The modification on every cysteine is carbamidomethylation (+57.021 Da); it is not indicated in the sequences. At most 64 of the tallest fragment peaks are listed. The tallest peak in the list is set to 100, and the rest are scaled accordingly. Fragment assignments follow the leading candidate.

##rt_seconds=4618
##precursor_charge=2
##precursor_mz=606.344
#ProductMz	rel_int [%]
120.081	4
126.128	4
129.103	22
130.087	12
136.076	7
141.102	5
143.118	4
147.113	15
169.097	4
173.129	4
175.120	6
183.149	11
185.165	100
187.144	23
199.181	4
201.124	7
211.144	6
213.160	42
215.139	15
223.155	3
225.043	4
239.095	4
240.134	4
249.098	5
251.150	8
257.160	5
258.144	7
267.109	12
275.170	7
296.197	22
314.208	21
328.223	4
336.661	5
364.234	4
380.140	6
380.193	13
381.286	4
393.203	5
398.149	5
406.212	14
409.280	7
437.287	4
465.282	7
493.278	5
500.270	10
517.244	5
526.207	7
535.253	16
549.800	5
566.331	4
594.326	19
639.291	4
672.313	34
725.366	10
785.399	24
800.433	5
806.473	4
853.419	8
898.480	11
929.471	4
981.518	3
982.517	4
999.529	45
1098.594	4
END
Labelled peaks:
* 147.11 = y1
* 275.17 = y2
* 406.21 = y3
* 535.25 = y4
* 672.31 = y5
* 336.66 = y5++
* 785.40 = y6
* 393.20 = y6++
* 898.48 = y7
* 999.53 = y8
* 500.27 = y8++
* 1098.59 = y9
* 549.80 = y9++
* 213.16 = b2
* 314.21 = b3
* 806.47 = b7
* 129.10 = y1-H2O
* 130.09 = y1-NH3
* 257.16 = y2-H2O
* 258.14 = y2-NH3
* 517.24 = y4-H2O
* 981.52 = y8-H2O
* 296.20 = b3-H2O
* 409.28 = b4-H2O
* 185.17 = a2
* 173.13 = VT-CO internal
* 187.14 = TL-CO internal
* 201.12 = VT internal
* 215.14 = TL internal
* 223.16 = LH-CO internal
* 249.10 = HE-H2O internal
* 251.15 = LH internal
* 267.11 = HE internal
* 328.22 = TLL internal
* 364.23 = LLH internal
* 380.14 = HEM-H2O internal
* 380.19 = LHE internal
* 398.15 = HEM internal
* 465.28 = TLLH internal
* 493.28 = LLHE internal
* 526.21 = HEMQ internal
* 982.52 = y8-H2O M+1
Proposed sequence: LVTLLHEMQK
Certainty: 99%
Mods: none; Theoretical neutral mass: 1210.6744 Da; Explained intensity: 82%; Neutral mass: 1210.673 Da

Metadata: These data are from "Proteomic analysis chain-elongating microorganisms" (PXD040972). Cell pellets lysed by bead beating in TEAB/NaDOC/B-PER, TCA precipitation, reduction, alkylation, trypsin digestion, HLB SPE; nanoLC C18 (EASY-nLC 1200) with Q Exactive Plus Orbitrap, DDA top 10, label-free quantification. Sample conditions: organism: Clostridium kluyveri-dominated enrichment culture; material: cell pellet; medium: mineral medium. Digestion protease: trypsin. These are HCD spectra.